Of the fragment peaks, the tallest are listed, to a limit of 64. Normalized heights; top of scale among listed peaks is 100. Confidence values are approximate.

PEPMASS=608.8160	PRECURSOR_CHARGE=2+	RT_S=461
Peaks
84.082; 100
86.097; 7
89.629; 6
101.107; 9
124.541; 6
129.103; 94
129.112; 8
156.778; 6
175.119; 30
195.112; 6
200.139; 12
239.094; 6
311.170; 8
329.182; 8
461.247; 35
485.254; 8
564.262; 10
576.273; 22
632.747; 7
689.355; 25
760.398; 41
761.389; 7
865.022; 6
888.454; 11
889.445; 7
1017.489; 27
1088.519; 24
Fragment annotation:
y1 +R	175.119
y5	461.247
y6 +D	576.273
y7 +I	689.355
y8 +A	760.398
y9 +Q	888.454
y10 +E	1017.489
y11 +A	1088.519
b2 +KA	200.139
b3 +E	329.182
b3-H2O	311.170
a1	101.107
imm K-NH3	84.082
imm L/I	86.097
imm R	129.112
Interpretation: KAEQAIDSGAAR
Chance of being right: 0.99
Alternatives: -
Mods: none
Formula: C49H85N17O19
Theoretical neutral mass: 1215.6208 Da
Precursor error: -2.7 ppm
Bonds covered: 8 of 11
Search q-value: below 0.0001
From protein: Anthranilate phosphoribosyltransferase (trpD, Q1CZH6)
Protein positions: 315-326
Species: Myxococcus xanthus
Measured neutral mass: 1215.617 Da
Order taken from the database: S8-A11

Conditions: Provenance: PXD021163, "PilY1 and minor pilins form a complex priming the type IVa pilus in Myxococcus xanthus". Species of origin: Myxococcus xanthus DK 1622. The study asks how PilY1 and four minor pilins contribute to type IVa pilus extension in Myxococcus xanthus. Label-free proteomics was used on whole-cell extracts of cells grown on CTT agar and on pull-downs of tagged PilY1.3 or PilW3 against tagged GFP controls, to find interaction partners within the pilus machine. Digestion was done with trypsin. Run on Q Exactive.